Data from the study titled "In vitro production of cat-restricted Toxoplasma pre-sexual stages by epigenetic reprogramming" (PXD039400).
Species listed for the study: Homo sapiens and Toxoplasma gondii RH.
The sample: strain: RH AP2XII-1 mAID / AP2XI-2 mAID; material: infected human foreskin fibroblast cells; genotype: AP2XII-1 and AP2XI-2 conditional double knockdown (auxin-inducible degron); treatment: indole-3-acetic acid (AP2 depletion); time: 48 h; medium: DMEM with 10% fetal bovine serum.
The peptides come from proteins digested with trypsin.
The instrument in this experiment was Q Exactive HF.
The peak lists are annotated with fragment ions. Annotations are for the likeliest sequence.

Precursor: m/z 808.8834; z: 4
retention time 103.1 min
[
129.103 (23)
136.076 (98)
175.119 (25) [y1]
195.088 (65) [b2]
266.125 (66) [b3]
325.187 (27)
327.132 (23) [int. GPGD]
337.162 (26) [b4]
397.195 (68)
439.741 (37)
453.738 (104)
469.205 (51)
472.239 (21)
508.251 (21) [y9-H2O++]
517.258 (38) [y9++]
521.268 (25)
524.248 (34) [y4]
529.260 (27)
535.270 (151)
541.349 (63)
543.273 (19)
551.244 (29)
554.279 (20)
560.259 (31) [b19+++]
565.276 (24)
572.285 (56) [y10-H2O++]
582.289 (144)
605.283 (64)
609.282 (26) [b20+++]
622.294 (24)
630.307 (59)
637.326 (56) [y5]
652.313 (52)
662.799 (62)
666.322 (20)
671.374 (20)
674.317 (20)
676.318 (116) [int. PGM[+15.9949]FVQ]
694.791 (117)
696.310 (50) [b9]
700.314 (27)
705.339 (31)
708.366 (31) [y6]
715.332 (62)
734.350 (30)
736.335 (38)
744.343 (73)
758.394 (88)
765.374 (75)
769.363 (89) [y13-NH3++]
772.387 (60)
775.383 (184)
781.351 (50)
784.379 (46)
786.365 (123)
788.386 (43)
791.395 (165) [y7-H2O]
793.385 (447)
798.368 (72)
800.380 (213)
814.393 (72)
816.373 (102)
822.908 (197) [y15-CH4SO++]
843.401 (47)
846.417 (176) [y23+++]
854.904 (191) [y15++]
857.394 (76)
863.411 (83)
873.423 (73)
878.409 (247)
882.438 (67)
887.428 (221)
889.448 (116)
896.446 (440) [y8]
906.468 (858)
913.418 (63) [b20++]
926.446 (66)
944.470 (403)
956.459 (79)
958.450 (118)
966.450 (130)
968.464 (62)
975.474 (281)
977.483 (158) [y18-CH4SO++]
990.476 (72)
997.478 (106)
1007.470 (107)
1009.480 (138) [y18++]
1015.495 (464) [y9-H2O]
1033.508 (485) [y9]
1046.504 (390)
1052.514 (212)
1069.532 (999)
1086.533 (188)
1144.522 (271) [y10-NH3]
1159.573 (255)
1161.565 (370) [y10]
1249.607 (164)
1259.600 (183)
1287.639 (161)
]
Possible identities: {"GHAAGTSGGPGDHLHATPGM[+15.9949]FVQHSTAIFSDR": 0.90}
Monoisotopic mass: 3231.4904 Da
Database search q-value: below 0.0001